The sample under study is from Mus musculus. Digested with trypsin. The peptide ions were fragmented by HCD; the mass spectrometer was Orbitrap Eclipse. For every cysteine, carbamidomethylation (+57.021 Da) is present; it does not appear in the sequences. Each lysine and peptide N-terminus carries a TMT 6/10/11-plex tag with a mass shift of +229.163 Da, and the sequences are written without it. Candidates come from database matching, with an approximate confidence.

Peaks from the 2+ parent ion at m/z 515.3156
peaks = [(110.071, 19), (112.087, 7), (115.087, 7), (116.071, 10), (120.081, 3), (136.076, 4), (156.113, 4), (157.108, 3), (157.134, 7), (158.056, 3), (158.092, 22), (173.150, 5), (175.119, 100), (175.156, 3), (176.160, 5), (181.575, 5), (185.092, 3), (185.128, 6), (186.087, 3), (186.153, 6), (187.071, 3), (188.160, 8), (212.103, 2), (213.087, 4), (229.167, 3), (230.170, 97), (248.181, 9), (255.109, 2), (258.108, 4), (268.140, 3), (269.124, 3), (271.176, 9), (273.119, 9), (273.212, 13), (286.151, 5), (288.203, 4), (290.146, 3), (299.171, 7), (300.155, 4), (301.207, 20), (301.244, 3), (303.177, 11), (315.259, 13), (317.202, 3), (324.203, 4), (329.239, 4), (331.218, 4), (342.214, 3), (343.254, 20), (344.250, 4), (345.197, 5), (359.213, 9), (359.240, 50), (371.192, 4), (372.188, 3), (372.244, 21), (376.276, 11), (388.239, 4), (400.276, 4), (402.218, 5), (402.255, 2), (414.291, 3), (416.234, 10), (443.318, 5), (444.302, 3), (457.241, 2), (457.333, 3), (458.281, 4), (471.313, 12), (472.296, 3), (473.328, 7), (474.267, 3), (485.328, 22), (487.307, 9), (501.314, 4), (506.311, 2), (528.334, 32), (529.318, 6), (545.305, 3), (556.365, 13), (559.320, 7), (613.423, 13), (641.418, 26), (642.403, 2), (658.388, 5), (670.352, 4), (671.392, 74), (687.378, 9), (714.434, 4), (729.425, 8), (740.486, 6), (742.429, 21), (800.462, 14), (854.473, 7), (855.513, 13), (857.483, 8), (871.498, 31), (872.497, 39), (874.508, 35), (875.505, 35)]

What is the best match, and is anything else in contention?
#1 AALADALR 99%

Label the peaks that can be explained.
175.119,y1
230.170,intact tag
671.392,b5
359.240,y3
485.328,b3
158.092,y1-17
742.429,b6
372.244,b2
301.207,b1
556.365,b4
273.212,a1
855.513,b7
271.176,y2-17
729.425,y7
112.087,R-17 immonium
658.388,y6
300.155,int. LAD
288.203,y2
371.192,int. ALAD
344.250,a2
714.434,a6
258.108,int. ADA
545.305,y5
457.333,a3
342.214,y3-17
474.267,y4
157.108,y1-18
506.311,prec-18(2+)
457.241,y4-17